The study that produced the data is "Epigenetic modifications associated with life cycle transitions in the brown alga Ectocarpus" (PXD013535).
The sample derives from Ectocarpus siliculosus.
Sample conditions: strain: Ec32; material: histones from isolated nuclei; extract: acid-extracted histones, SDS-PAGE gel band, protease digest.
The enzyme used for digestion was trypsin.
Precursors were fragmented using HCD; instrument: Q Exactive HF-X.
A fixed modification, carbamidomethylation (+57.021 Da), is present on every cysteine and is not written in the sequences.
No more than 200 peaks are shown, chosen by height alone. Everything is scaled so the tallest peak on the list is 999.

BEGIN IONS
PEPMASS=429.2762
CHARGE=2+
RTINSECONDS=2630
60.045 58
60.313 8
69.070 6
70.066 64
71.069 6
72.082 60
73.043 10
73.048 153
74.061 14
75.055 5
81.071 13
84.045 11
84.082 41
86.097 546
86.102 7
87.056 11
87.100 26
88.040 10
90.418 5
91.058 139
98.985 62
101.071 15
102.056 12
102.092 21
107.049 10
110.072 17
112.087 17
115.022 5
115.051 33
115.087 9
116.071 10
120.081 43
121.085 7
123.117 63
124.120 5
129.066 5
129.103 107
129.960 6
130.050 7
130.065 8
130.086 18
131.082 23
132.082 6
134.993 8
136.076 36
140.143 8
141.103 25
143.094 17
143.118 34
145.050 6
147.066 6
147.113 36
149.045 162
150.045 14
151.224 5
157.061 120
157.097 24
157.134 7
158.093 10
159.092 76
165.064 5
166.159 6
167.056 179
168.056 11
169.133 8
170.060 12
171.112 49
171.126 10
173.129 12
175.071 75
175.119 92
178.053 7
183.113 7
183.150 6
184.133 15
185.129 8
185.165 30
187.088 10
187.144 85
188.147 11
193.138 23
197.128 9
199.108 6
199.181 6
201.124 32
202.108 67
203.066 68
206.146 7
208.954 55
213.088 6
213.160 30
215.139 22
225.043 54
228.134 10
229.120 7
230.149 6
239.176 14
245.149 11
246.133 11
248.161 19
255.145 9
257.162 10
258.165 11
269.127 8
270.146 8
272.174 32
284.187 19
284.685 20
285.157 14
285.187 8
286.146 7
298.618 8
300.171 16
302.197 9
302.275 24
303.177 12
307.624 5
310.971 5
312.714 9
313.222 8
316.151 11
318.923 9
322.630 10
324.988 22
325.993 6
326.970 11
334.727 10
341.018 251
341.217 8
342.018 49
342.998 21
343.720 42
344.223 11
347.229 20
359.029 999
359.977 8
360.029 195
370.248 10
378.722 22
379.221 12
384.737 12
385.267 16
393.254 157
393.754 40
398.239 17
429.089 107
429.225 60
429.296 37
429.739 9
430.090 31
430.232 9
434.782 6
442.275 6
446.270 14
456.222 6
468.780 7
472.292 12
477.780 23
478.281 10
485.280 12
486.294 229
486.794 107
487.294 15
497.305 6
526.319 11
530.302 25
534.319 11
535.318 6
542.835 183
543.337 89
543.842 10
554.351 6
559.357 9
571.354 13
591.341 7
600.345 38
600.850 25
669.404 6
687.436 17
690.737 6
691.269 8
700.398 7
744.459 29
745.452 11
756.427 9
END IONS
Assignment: LGGGLIVTK - 0.99
PTMs: none
Chemical formula: C39H72N10O11
Error: -0.4 ppm
Explained intensity: 16%
Backbone bonds with an ion: 8 of 8
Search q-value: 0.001
From protein: Uncharacterized protein (Esi_0026_0084, D8LJL2)
Position in protein: 239-247
Organism: Ectocarpus siliculosus
Neutral mass: 856.538 Da
Interpreted peaks: 86.10 Imm-L/I, 129.10 y1-H2O, 72.08 Imm-V, 171.11 b2, 84.08 Imm-K-NH3, 147.11 y1, 143.12 a2, 744.46 y8, 87.10 Imm-L/I iso1, 347.23 y3, 248.16 y2, 130.09 y1-NH3, 687.44 y7, 398.24 b5, 285.16 b4, 74.06 Imm-T, 257.16 a4, 228.13 b3, 230.15 y2-H2O